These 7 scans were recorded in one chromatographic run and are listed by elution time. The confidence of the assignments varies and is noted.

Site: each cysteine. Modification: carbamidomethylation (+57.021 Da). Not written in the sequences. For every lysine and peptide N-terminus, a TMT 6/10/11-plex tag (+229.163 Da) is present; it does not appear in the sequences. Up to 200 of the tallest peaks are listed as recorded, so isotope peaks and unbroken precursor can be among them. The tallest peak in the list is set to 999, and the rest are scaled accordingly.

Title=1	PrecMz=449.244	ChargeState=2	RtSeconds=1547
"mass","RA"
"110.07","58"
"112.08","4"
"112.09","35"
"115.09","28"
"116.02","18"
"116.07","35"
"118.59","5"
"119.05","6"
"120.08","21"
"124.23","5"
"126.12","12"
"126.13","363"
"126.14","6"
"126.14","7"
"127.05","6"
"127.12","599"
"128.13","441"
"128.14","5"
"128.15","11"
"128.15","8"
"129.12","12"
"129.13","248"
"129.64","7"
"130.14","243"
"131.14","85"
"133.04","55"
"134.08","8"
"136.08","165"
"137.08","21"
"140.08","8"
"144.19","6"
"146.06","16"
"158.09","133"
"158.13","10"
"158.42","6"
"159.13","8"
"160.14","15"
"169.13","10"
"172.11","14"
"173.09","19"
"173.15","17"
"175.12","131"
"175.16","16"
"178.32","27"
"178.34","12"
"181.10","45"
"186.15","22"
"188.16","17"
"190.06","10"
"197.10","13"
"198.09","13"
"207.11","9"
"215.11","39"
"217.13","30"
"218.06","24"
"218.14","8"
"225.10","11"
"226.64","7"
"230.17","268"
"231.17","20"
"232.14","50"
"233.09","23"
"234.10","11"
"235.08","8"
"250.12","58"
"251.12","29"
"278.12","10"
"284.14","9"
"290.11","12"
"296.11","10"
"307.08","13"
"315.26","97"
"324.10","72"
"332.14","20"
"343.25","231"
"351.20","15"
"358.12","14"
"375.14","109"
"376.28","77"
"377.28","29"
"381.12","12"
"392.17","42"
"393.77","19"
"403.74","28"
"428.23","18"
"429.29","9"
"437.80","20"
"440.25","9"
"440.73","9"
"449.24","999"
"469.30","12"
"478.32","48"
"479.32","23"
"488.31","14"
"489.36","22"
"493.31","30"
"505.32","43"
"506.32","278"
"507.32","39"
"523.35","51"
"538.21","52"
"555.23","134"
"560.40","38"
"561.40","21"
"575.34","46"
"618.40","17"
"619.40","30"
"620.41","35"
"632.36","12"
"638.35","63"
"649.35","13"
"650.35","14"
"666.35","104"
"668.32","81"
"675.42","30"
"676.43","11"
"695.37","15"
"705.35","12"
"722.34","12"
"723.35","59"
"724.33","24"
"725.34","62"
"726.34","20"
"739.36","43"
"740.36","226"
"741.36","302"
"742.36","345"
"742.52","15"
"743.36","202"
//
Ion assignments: no assignments
Rank 1: no peptide assigned

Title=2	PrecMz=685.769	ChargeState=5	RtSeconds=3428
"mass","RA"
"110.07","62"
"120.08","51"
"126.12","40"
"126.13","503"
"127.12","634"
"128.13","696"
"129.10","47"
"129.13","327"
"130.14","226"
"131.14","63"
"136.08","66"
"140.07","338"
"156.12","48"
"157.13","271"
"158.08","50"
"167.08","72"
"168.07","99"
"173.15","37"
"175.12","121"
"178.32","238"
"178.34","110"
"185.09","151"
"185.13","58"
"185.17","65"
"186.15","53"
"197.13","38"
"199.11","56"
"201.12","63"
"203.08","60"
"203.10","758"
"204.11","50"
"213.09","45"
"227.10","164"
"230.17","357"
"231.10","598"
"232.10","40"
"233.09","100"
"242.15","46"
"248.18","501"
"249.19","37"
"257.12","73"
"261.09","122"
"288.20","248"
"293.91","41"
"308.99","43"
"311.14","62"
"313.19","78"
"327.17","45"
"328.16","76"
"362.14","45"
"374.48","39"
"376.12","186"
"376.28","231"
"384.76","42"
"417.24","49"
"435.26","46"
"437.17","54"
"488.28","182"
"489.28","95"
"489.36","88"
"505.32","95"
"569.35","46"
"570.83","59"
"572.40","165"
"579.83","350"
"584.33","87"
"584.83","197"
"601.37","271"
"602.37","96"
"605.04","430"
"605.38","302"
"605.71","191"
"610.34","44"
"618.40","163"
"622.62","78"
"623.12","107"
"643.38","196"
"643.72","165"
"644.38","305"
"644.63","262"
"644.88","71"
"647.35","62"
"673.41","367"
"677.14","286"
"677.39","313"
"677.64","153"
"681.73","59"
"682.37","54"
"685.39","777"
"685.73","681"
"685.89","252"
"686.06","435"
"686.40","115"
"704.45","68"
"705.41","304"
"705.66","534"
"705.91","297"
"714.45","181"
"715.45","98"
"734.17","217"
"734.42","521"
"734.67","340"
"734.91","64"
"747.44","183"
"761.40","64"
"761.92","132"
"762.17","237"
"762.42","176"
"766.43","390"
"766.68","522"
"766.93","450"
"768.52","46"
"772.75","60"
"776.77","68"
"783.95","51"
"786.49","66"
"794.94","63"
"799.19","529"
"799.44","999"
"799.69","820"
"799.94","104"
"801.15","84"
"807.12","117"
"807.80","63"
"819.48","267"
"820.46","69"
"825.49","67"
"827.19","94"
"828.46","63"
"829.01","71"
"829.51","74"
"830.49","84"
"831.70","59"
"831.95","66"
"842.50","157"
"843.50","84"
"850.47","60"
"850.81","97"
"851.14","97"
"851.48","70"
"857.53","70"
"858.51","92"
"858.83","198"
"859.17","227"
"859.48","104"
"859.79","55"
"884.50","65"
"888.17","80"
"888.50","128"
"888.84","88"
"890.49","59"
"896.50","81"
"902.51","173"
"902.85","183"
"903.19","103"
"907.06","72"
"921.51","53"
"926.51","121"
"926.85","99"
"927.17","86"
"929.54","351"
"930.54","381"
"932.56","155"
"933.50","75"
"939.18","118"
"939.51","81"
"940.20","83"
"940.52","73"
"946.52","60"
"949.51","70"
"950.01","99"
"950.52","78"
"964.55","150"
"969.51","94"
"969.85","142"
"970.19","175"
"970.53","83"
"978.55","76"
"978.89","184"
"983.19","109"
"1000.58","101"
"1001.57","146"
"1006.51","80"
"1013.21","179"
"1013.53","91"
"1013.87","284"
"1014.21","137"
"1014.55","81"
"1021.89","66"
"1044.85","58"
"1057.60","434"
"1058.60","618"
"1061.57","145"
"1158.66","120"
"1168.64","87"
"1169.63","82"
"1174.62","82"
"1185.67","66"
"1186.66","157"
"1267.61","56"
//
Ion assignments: no assignments
Rank 1: none found

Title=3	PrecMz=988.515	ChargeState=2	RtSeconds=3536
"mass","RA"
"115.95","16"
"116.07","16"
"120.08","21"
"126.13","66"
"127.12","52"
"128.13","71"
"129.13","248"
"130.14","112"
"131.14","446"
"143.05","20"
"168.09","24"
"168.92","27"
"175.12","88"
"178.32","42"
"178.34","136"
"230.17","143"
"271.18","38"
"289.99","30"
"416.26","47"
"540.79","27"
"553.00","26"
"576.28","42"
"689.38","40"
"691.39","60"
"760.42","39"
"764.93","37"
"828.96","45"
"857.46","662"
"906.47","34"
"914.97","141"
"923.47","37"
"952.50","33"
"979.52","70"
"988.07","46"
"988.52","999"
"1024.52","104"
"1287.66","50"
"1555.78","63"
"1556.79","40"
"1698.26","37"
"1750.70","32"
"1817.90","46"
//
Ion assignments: no assignments
Rank 1: unknown

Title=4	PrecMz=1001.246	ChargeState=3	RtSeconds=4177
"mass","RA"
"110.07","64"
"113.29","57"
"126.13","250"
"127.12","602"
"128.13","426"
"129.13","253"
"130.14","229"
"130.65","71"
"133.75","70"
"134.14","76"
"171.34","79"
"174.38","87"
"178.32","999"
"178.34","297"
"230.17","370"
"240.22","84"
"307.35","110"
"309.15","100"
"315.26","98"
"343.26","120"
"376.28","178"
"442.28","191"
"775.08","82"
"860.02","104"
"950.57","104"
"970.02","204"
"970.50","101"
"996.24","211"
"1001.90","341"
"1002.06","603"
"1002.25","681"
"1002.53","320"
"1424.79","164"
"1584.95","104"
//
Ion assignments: no assignments
Rank 1: unidentified

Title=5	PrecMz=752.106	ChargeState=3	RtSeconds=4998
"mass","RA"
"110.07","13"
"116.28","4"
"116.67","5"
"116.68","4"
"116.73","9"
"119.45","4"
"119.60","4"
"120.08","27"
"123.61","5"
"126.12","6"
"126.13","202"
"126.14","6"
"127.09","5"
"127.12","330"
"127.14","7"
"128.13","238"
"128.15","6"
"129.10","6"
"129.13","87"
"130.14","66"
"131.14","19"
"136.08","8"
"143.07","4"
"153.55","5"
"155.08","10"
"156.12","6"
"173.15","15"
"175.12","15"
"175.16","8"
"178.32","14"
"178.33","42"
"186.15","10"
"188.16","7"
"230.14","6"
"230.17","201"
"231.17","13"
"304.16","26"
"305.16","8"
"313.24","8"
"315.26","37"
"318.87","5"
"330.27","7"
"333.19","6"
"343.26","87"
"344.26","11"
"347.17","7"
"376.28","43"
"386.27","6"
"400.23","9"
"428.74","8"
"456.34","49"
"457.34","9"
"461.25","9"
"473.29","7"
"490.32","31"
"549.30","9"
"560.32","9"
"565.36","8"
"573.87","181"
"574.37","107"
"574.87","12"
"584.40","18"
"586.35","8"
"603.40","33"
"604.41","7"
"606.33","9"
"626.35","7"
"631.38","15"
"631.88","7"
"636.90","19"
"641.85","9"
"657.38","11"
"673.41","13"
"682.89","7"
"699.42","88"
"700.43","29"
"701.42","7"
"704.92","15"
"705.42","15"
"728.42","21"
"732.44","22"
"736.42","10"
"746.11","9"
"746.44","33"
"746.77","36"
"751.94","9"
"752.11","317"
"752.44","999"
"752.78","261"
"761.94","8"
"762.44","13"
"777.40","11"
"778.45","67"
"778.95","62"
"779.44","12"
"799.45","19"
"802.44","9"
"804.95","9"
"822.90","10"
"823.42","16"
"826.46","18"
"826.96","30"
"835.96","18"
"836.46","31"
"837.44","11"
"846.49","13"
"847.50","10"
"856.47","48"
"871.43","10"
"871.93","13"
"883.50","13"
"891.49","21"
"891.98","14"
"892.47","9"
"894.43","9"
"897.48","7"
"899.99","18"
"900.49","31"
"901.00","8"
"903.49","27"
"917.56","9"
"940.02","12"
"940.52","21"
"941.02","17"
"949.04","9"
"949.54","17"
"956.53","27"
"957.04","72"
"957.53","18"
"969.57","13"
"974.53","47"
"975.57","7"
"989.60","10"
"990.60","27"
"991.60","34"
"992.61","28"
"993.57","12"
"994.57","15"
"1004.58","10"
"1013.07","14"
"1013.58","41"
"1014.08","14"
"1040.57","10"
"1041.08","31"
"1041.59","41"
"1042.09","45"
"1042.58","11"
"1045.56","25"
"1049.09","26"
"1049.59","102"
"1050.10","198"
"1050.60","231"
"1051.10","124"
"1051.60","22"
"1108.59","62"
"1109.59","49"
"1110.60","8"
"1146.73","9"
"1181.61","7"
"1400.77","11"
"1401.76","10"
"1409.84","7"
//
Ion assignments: imm F (120.08); reporter ion (126.12); reporter ion (126.13); reporter ion (127.12); reporter ion (128.13); reporter ion (129.13); reporter ion (130.14); reporter ion (131.14); intact tag (230.17); intact tag M+1 (231.17); a1 (315.26); b1 (343.26); b1 M+1 (344.26); y1 (376.28); b2 (456.34); b2 M+1 (457.34); y2-NH3 (473.29); y2 (490.32); y6-NH3 2+ (565.36); y6 2+ (573.87); y6 2+ M+1 (574.37); y6 2+ M+2 (574.87); b3 (584.40); y3 (603.40); y3 M+1 (604.41); b4 (699.42); b4 M+1 (700.43); y4 (732.44); p-NH3 3+ (746.11); p-NH3 3+ M+1 (746.44); p-NH3 3+ M+2 (746.77); y10-NH3 2+ (826.96); b5 (846.49); b5 M+1 (847.50); b6 (993.57); b6 M+1 (994.57); y6 (1146.73)
Rank 1: LLQDFFNGKELNK picked at isotope +1
Certainty: fairly high, 90%

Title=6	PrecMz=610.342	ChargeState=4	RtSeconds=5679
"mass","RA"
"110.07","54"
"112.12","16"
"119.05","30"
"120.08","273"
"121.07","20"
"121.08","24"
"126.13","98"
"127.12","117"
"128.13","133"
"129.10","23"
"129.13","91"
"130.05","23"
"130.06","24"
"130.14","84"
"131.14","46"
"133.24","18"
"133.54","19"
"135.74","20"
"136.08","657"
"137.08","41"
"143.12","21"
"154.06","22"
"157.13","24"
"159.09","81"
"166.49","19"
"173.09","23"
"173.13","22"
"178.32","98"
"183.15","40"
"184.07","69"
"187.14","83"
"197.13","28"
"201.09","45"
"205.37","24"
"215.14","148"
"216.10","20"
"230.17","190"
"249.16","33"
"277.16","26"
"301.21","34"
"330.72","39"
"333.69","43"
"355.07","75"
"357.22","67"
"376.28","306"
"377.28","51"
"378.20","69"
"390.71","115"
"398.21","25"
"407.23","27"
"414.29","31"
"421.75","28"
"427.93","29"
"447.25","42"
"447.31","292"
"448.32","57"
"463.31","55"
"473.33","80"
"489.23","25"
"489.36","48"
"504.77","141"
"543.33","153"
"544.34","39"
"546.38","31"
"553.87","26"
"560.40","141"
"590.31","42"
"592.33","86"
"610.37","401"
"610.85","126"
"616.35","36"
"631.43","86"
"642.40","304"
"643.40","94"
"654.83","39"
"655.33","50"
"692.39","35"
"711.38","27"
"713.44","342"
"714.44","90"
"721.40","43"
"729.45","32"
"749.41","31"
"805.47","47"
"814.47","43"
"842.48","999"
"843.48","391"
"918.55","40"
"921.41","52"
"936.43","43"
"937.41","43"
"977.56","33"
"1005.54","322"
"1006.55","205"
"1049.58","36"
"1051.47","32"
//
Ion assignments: no assignments
Rank 1: none found

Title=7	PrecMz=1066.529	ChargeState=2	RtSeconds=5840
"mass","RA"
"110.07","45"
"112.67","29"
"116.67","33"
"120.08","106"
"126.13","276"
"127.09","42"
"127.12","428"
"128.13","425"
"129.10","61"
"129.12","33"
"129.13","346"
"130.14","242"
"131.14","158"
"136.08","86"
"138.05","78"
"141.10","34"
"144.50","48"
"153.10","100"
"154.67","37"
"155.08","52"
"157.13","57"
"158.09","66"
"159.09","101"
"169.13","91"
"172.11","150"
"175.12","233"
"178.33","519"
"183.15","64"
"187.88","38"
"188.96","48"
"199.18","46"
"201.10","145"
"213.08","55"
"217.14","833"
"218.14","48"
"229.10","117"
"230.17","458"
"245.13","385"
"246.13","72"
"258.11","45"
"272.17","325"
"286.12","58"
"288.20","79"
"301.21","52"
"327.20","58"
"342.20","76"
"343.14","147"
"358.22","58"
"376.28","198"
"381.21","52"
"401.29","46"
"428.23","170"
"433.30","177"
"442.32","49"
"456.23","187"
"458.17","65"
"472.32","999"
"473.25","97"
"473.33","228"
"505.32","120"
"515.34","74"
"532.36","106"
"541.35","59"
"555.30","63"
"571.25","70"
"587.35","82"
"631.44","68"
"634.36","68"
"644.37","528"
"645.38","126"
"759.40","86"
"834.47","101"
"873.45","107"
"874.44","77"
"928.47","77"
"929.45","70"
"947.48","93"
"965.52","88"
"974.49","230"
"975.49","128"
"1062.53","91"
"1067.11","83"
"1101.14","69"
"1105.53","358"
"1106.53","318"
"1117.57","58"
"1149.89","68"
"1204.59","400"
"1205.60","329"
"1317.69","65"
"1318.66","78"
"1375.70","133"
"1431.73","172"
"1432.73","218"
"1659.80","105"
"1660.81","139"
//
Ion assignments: no assignments
Rank 1: no peptide assigned

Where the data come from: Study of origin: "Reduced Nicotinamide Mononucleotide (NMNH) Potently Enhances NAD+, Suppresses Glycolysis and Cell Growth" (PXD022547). Material from Homo sapiens was analysed. The sample: material: cultured cells. Digestion was done with trypsin. Spectra were recorded on Orbitrap Fusion Lumos using HCD fragmentation.